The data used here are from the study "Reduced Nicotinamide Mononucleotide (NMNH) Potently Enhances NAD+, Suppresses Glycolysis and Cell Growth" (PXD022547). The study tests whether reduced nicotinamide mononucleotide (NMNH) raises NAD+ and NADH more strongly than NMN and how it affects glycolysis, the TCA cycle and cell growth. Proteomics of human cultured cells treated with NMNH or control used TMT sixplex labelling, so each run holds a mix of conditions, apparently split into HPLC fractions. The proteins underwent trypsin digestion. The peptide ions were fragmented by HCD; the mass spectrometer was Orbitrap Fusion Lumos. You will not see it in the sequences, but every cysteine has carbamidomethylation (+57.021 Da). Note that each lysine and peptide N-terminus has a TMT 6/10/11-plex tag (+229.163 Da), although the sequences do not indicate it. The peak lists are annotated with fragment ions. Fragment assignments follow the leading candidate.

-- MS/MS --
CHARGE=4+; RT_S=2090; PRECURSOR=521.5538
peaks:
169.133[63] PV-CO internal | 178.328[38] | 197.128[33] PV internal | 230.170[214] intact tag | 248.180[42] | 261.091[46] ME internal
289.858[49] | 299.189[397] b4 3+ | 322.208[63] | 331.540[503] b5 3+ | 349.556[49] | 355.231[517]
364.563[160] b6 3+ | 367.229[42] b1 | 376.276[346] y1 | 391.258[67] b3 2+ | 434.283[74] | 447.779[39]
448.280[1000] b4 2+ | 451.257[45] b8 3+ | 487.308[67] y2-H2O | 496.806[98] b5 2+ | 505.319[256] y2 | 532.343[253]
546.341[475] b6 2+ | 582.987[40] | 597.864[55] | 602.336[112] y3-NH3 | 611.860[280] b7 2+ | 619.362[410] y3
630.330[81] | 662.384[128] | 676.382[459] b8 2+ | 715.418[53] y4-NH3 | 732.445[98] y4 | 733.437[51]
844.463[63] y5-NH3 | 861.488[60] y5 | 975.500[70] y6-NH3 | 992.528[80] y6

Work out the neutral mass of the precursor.
2082.186 Da, i.e. (m/z − 1.00728) × 4.

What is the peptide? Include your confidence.
  HGKNPVMELNEK (99%)

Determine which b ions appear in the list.
b1, b3, b4, b5, b6, b7 and b8.

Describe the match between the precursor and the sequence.
Error in ppm: -0.2 (calculated m/z 521.5539).

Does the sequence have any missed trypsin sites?
1 altogether: after K3.